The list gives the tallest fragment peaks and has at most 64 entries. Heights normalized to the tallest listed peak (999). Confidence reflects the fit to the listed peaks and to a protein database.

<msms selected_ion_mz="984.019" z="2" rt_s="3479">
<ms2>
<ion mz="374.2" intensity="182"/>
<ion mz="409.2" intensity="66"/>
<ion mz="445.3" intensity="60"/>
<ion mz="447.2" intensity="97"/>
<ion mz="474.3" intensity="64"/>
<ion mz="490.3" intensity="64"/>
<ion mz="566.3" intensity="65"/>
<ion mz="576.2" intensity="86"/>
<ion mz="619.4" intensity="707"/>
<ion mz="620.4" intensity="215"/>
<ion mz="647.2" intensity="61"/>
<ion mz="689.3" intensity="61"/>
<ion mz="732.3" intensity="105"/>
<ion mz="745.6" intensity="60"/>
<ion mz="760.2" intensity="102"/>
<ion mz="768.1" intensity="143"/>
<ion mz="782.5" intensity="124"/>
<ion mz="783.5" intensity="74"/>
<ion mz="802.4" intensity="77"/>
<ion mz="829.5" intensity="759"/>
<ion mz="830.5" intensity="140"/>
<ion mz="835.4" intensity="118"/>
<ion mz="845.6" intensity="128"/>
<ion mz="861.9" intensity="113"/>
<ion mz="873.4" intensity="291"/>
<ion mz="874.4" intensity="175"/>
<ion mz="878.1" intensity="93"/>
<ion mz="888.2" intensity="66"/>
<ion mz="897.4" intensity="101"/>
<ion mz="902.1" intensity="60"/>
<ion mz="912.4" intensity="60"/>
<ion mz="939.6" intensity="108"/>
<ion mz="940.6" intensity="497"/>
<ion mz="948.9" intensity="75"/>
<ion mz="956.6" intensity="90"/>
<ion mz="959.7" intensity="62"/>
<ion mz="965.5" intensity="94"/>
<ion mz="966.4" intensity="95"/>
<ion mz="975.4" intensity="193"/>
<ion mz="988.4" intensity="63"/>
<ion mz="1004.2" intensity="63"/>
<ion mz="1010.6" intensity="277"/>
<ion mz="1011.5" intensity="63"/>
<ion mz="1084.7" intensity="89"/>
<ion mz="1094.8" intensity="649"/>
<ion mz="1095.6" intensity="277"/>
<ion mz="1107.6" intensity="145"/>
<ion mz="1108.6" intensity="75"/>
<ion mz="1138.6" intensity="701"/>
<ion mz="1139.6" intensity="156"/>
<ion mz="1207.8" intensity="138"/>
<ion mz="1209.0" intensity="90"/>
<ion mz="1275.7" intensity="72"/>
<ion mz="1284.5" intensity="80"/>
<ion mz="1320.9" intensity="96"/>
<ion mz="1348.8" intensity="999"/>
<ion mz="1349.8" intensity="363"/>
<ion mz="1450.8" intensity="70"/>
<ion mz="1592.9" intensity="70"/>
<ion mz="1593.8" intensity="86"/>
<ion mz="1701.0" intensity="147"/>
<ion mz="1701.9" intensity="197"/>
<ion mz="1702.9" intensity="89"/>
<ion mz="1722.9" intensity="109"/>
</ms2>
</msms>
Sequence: APEGYELIHQPIPFEVK
Est. probability: 99%
Formula: C93H139N21O26
Theoretical neutral mass: 1966.0200 Da
Share of listed intensity explained: 62%
Bond coverage: 7 of 16
Protein match: Uncharacterized protein (L860_00850, A0A9X5LUT5)
Location: 448-464
Species: Cutibacterium granulosum
Neutral mass: 1966.023 Da
Labelled peaks: 619.4: y5, 829.5: y7 +PI, 1094.8: y9 +HQ, 1207.8: y10 +I, 1320.9: y11 +L, 873.4: b8, 1010.6: b9 +H, 1138.6: b10 +Q, 1348.8: b12 +PI, 1592.9: b14 +PF, 490.3: a5, 732.3: a7 or y6, 939.6: y8-H2O or y16-H2O++, 975.4: prec-H2O++, 620.4: y5 iso1, 830.5: y7 iso1, 874.4: b8 iso1, 1011.5: b9 iso1, 1095.6: y9 iso1, 1139.6: b10 iso1, 1209.0: y10 iso1, 1349.8: b12 iso1, 1593.8: b14 iso1

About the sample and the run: Material from Cutibacterium granulosum DSM 20700 was analysed. Protein cleavage by trypsin. Data were collected with CID fragmentation on Orbitrap Fusion Lumos. Low-resolution MS/MS; allow 0.5 m/z on fragment masses.